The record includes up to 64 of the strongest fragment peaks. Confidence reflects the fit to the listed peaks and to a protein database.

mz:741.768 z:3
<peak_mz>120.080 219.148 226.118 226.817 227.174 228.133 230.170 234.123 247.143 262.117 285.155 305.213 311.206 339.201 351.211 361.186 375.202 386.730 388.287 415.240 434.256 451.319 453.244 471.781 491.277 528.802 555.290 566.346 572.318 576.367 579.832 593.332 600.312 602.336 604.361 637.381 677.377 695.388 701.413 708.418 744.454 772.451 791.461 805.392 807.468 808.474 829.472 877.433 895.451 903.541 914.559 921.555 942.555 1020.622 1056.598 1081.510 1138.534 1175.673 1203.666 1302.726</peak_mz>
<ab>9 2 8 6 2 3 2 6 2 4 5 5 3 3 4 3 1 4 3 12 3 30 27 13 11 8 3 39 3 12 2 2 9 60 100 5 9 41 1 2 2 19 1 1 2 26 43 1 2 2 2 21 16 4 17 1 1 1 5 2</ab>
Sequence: [TMTpro]-EGIPAGLNFVLLEDK[TMTpro]
Probability: 99%
Other contenders: none in contention
Mods: a TMTpro tag on the N-terminus and a TMTpro tag on K15
Formula: C90[13C]14H169N19[15N]4O29
Theoretical neutral mass: 2222.2808 Da
Intensity explained: 78%
Bonds covered: 14 of 14
Source protein: NADP-dependent malic enzyme (B9G79_09885, A0A1Z3N8R4)
Measured neutral mass: 2222.282 Da
Assignments: y1 at 451.319, y2 at 566.346, y3 at 695.388, y4 at 808.474, y5 at 921.555, y6 at 1020.622, b1 at 434.256, b2 at 491.277, b3 at 604.361, b4 at 701.413, b5 at 772.451, b6 at 829.472, b7 at 942.555, b8 at 1056.598, b9 at 1203.666, b10 at 1302.726, y3-H2O at 677.377, y5-H2O at 903.541, a3 at 576.367, a5 at 744.454, a7 at 914.559, a9 at 1175.673, int FV-CO at 219.148, int PAG at 226.118, int LL at 227.174, int LN at 228.133, int NF-CO at 234.123, int FV at 247.143, int NF at 262.117, int GLN at 285.155, int GIPA at 339.201, int NFV at 361.186, int LNF at 375.202, int PAGLN at 453.244, int PAGLNF at 600.312, imm(F) at 120.080, whole tag at 305.213

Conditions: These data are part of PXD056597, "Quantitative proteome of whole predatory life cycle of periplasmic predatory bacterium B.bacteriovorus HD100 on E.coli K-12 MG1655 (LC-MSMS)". Biological source: Bdellovibrio bacteriovorus HD100. Digest: trypsin. Instrument used: Orbitrap Fusion Lumos.